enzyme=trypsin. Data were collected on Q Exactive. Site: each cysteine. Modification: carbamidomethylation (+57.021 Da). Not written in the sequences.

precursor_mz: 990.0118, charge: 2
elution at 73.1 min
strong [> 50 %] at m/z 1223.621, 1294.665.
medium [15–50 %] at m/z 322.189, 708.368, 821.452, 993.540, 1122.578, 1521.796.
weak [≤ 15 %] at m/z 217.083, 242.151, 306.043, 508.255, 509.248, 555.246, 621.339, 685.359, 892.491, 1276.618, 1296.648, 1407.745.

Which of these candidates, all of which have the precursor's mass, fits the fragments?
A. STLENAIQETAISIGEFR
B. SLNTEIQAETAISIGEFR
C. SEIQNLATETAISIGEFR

Choose C, SEIQNLATETAISIGEFR. How many b and y ions does each candidate match? 8 for A, 8 for B and 14 for C.

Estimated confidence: near certain, 99%
Annotated peaks:
217.083 b2
242.151 internal IQ
322.189 y2
508.255 y4
555.246 b5-17
621.339 y5
685.359 b6
708.368 y6
821.452 y7
892.491 y8
993.540 y9
1122.578 y10
1223.621 y11
1294.665 y12
1407.745 y13
1521.796 y14